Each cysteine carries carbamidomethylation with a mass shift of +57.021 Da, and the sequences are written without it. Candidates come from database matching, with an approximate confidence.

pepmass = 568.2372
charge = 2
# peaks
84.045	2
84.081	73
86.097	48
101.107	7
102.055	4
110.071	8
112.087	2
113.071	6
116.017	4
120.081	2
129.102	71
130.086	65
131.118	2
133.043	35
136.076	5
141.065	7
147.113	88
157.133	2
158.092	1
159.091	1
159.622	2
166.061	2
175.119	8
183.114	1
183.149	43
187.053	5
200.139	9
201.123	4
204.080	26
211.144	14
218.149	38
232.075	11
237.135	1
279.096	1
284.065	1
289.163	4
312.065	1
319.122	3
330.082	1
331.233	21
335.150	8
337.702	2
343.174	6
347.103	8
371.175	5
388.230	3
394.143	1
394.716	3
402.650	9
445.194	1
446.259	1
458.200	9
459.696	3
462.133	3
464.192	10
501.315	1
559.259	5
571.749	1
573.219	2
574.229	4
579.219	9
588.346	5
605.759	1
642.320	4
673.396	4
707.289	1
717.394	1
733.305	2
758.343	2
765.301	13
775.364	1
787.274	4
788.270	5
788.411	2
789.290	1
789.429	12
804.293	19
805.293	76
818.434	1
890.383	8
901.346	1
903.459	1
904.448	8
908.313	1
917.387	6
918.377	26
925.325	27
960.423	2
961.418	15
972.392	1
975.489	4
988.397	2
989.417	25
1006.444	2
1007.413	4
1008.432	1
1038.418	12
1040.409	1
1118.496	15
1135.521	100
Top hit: PLCWDECR
Estimated confidence: near certain
Elemental formula: C47H70N14O15S2
Calculated monoisotopic mass: 1134.4587 Da
Matched intensity: 21%
Protein: IgGFc-binding protein (FCGBP, Q9Y6R7)
Species: Homo sapiens
Termini: one end was not made by the enzyme
Order not fixed by the main ion series: none
Peak assignments:
175.119  y1
335.150  y2
464.192  y3
579.219  y4
765.301  y5
925.325  y6
1038.418  y7
211.144  b2
371.175  b3
158.092  y1-NH3
183.149  a2
84.045  imm E-H2O
86.097  imm L/I
102.055  imm E
112.087  imm R-NH3
133.043  imm C(cam)
159.091  imm W

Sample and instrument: Biological source: Homo sapiens. Label-free proteomics of cerebrospinal fluid from children with bacterial meningitis, viral meningitis and non-infected hospital controls. The aim is to find proteins that distinguish bacterial meningitis from the other groups as diagnostic biomarkers. Experimental condition: material: cerebrospinal fluid. Digestion was done with trypsin. The mass spectrometer was Q Exactive. Fragments with a clear isotope pattern were recalculated as singly charged ions.